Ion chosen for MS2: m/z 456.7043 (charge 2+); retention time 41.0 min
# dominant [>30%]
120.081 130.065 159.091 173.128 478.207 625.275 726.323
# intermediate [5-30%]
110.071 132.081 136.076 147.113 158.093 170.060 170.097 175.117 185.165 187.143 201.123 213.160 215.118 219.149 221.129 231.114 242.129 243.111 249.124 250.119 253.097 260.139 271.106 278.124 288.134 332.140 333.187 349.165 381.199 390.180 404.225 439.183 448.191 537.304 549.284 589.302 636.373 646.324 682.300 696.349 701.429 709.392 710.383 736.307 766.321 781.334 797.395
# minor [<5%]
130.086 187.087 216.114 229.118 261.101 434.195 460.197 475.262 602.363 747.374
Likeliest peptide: WTFEACR, 99%
Molecular formula: C41H57N11O11S
Monoisotopic mass: 911.3960 Da
Backbone bonds with an ion: 6 of 6
Stretches of unproven order: none
Peak identities: y1 175.117 | y2 278.124 | y3 349.165 | y4 478.207 | y5 625.275 | y6 726.323 | b2 288.134 | y1-NH3 158.093 | y2-NH3 261.101 | y3-NH3 332.140 | y4-H2O 460.197 | a2 260.139 | precursor-NH3++ 448.191 | TF-CO internal 221.129 | TF-H2O internal 231.114 | TF internal 249.124 | Imm-F 120.081 | Imm-W 159.091

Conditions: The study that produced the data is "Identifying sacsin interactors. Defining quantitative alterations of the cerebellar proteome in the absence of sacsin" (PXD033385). Species listed for the study: Homo sapiens and Mus musculus. Recorded for this sample: strain: C57BL/6; material: cerebellum; genotype: wild type; extract: whole tissue lysate (8 M urea); method: Orbitrap Exploris 480. Digestion protease: trypsin. Fragmentation type: HCD.